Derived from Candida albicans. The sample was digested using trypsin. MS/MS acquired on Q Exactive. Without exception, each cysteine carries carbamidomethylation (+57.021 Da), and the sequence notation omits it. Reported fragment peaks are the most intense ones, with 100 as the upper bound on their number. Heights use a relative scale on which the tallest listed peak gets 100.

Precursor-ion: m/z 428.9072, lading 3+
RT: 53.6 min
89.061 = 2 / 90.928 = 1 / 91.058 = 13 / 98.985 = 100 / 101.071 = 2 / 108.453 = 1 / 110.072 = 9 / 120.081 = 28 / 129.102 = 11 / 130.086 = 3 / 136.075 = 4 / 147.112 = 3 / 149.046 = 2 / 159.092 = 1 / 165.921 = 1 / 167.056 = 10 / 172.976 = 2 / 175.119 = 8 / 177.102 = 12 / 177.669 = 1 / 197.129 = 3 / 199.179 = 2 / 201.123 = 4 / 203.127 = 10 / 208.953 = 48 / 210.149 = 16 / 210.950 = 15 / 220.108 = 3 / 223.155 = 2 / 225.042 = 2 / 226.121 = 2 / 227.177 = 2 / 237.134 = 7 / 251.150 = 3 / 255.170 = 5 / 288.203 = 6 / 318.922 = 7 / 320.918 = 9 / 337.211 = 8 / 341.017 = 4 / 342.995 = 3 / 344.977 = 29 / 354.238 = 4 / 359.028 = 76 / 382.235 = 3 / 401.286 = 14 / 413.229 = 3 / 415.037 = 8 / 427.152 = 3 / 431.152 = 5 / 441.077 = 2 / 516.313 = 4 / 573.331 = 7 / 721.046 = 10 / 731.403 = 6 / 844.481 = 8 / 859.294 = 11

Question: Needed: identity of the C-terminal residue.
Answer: Residue: arginine (R).

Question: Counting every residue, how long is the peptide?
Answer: It contains 12 residues.

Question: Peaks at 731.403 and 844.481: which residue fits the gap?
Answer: The difference is 113.078, which corresponds to leucine or isoleucine (L/I), residue mass 113.084.

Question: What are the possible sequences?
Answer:
1) GFVHLSAGDLLR [very high]

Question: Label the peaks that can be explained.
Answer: [(110.072, "immonium H"), (120.081, "immonium F"), (175.119, "y1"), (177.102, "a2"), (288.203, "y2"), (401.286, "y3"), (516.313, "y4"), (573.331, "y5"), (731.403, "y7"), (844.481, "y8")]